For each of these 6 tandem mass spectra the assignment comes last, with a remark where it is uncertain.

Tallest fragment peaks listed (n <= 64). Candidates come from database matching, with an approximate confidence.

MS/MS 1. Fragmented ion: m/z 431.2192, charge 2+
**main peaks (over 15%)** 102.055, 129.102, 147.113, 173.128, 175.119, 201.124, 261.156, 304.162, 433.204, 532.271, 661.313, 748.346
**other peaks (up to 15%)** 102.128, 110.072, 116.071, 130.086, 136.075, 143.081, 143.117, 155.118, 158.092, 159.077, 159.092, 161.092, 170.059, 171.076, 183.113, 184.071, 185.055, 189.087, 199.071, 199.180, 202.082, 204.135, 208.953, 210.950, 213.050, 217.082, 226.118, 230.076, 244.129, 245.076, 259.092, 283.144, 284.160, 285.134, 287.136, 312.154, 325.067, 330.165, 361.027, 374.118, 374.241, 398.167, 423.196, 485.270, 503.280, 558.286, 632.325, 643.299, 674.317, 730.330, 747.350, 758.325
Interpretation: LSEVEER [0.90]
Error: -0.1 ppm | Intensity explained: 55% | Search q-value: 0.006 | Neutral mass: 860.424 Da
Ion assignments: y1 = 175.119; y2 = 304.162; y3 = 433.204; y4 = 532.271; y5 = 661.313; y6 = 748.346; b2 = 201.124; b3 = 330.165; y1-NH3 = 158.092; y2-NH3 = 287.136; y5-H2O = 643.299; y6-H2O = 730.330; b2-H2O = 183.113; b3-H2O = 312.154; a2 = 173.128; int. SE-CO = 189.087; int. SE-H2O = 199.071; int. SE = 217.082; int. EE = 259.092; imm(E) = 102.055

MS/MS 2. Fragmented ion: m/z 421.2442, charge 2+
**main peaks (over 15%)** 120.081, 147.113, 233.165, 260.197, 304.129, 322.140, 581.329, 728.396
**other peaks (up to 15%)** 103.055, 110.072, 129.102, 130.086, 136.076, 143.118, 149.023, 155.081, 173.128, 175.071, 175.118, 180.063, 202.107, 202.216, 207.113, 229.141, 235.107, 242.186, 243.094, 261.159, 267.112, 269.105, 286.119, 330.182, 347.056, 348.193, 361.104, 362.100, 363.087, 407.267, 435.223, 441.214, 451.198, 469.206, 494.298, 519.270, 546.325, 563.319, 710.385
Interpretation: LFSSFLK [0.95]
Error: -0.8 ppm | Intensity explained: 88% | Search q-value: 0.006 | Neutral mass: 840.474 Da
Ion assignments: y1 = 147.113; y2 = 260.197; y3 = 407.267; y4 = 494.298; y5 = 581.329; y6 = 728.396; b2 = 261.159; b3 = 348.193; b4 = 435.223; y1-H2O = 129.102; y1-NH3 = 130.086; y2-H2O = 242.186; y5-H2O = 563.319; y6-H2O = 710.385; b3-H2O = 330.182; a2 = 233.165; int. SS = 175.071; int. FS-CO = 207.113; int. FS = 235.107; int. FSS-H2O = 304.129; int. FSS = 322.140; int. FSSF = 469.206; imm(F) = 120.081

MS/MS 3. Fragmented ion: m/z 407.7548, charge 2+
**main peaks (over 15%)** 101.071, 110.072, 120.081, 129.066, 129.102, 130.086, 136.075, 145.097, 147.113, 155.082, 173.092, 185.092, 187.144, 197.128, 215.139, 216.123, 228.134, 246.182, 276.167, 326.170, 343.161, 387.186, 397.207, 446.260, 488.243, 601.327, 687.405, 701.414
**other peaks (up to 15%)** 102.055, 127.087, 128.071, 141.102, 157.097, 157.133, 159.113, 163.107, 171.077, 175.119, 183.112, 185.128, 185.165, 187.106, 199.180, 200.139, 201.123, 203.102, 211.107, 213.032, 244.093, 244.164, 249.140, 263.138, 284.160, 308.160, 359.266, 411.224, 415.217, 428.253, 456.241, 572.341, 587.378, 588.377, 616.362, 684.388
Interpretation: LNEVIVK [0.60]; or LNEVLVK [0.20]; or other [0.20]
The I/L forms fit the peaks equally well.
Neutral mass: 813.495 Da
Ion assignments (first sequence): y1 = 147.113; y2 = 246.182; y3 = 359.266; y5 = 587.378; y6 = 701.414; b2 = 228.134; b4 = 456.241; y1-H2O = 129.102; y1-NH3 = 130.086; y6-NH3 = 684.388; b2-NH3 = 211.107; a2 = 200.139; a4 = 428.253; imm(E) = 102.055

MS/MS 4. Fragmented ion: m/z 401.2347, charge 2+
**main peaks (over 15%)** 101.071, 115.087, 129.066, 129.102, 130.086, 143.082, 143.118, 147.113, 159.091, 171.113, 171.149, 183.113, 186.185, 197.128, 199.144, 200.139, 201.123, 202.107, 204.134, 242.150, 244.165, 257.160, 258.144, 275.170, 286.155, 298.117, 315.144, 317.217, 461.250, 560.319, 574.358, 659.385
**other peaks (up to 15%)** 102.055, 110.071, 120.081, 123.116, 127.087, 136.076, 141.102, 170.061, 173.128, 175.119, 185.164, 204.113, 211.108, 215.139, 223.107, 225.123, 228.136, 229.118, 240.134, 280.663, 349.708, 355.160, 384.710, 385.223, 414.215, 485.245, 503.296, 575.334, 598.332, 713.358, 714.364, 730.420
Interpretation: AAVVWQK [0.95]
Error: +0.5 ppm | Intensity explained: 66% | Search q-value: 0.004 | Neutral mass: 800.455 Da
Ion assignments: y1 = 147.113; y2 = 275.170; y3 = 461.250; y4 = 560.319; y4²⁺ = 280.663; y5 = 659.385; y6 = 730.420; b2 = 143.082; b3 = 242.150; y1-H2O = 129.102; y1-NH3 = 130.086; y2-H2O = 257.160; y2-NH3 = 258.144; a2 = 115.087; int. AV-CO = 143.118; int. AV = 171.113; int. VV-CO = 171.149; int. VV = 199.144; int. VW = 286.155; int. WQ = 315.144; int. VVW = 385.223; int. VWQ = 414.215; imm(Q) = 101.071; imm(W) = 159.091

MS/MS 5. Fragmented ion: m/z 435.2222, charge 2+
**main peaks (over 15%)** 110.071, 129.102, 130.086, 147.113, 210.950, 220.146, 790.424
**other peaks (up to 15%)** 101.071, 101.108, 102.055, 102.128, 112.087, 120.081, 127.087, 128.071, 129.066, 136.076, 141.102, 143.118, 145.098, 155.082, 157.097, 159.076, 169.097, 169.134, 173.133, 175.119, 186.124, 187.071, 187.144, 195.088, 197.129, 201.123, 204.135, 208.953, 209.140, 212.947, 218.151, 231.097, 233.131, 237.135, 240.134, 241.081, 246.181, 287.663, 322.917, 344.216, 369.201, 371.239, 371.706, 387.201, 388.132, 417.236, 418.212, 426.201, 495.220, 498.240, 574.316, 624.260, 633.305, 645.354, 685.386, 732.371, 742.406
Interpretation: HVEEEVK [0.65]; or other [0.35]
Neutral mass: 868.430 Da
Ion assignments: y1 = 147.113; y2 = 246.181; y5 = 633.305; y6 = 732.371; b2 = 237.135; b4 = 495.220; b5 = 624.260; y1-H2O = 129.102; y1-NH3 = 130.086; a2 = 209.140; int. EEE = 388.132; imm(K) = 101.108; imm(E) = 102.055; imm(H) = 110.071

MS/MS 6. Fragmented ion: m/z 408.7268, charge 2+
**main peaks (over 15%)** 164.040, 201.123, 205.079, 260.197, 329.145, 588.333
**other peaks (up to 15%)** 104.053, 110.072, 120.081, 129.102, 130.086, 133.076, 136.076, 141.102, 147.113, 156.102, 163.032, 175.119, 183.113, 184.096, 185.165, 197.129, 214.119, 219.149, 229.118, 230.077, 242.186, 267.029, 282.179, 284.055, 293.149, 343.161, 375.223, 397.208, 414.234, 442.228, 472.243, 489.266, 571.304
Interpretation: DLVNDLK [0.85]; or other [0.15]
Error: +0.2 ppm | Intensity explained: 56% | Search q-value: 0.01 | Neutral mass: 815.439 Da
Ion assignments: y1 = 147.113; y2 = 260.197; y3 = 375.223; y4 = 489.266; y5 = 588.333; b2 = 229.118; b4 = 442.228; y1-H2O = 129.102; y1-NH3 = 130.086; y2-H2O = 242.186; y4-NH3 = 472.243; y5-NH3 = 571.304; a2 = 201.123; a4 = 414.234; int. VN = 214.119; int. ND = 230.077; int. VND = 329.145; int. NDL = 343.161

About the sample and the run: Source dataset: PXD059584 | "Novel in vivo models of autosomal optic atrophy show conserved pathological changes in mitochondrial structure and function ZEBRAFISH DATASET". The analysed material came from Danio rerio. Experimental condition: material: larval heads. Enzyme used for proteolysis: trypsin. Instrument used: Q Exactive. Peaks come from MaxQuant's processed lists, in which most multiply charged fragments are given as 1+.